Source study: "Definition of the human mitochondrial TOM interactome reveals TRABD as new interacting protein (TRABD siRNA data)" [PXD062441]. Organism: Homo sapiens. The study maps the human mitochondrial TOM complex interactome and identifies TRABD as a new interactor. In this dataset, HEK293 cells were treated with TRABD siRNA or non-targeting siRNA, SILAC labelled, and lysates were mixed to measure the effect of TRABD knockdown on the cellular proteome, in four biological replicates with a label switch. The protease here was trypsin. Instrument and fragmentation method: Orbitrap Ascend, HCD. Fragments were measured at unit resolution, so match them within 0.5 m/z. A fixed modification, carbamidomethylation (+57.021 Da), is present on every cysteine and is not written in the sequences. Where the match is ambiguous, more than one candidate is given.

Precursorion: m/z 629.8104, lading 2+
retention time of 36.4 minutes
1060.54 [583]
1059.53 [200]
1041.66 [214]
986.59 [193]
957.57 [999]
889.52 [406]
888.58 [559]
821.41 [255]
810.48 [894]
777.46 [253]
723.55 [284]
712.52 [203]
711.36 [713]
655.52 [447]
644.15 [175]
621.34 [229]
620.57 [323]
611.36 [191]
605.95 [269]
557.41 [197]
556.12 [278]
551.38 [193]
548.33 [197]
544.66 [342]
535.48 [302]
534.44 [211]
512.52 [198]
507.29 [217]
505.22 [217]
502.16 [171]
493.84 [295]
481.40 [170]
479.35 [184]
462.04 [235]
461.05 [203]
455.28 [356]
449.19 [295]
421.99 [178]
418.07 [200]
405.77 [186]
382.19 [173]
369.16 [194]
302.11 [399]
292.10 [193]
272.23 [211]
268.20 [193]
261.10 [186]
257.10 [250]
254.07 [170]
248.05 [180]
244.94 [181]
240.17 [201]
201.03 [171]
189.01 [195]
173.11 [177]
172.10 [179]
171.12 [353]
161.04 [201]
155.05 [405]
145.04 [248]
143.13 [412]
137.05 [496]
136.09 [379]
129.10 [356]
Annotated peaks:
| m/z | ion |
|---|---|
| 957.57 | y8 |
| 810.48 | y7 |
| 711.36 | y6 |
| 137.05 | y1-H2O |
| 155.05 | y1 |
| 302.11 | b3 |
| 171.12 | b2-H2O |
| 620.57 | p-H2O^2+ |
| 449.19 | b4 |
| 777.46 | b7-H2O |
| 712.52 | y6 isotope |
| 161.04 | a2 |
| 548.33 | b5 |
| 189.01 | b2 |
| 292.10 | y2 |
| 551.38 | y5 |
| 405.77 | y7^2+ |
| 479.35 | y8^2+ |
Suggested sequence: GMIFVCSATHK[+8.0142]
Probability: 0.99
Modified residues: a heavy SILAC label on K11 | Molecular formula: C48[13C]6H87N13[15N]2O15S2 | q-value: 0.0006